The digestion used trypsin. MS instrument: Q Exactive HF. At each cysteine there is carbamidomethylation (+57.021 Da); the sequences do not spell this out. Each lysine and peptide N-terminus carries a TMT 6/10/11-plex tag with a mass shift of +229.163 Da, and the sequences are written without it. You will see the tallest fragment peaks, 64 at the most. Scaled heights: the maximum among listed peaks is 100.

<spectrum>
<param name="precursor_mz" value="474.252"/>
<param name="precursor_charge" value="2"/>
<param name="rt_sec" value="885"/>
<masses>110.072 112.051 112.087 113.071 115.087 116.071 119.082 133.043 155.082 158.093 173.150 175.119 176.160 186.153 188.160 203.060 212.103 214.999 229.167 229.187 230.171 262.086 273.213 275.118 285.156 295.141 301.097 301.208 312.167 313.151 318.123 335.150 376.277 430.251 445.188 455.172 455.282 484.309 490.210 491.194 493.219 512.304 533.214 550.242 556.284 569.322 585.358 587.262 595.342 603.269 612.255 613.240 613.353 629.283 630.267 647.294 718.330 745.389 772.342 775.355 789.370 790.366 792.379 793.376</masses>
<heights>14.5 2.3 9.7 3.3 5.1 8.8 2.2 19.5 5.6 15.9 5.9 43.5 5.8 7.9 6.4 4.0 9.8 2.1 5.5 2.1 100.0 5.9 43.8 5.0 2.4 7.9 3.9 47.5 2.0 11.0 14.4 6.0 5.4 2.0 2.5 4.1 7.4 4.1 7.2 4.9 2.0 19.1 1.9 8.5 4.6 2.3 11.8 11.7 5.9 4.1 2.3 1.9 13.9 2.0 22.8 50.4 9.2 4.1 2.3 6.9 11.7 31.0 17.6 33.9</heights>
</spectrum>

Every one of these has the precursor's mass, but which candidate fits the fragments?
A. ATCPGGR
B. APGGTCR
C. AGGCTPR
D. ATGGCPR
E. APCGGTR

Best fit: B

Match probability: 99%
Annotated peaks:
y1 +R	175.119
y2 +C	335.150
y4 +GT	493.219
y5 +G	550.242
y6 +P	647.294
b1 +A	301.208
b3 +PG	455.282
b4 +G	512.304
b5 +T	613.353
y1-NH3	158.093
y2-NH3	318.123
y5-NH3	533.214
y6-H2O	629.283
y6-NH3	630.267
b5-H2O	595.342
a1	273.213
a4	484.309
a5	585.358
int(PG)	155.082
int(PGG)	212.103
int(TC)	262.086
int(PGGT)	313.151
R-NH3 immonium	112.087
C(cam) immonium	133.043
intact tag	230.171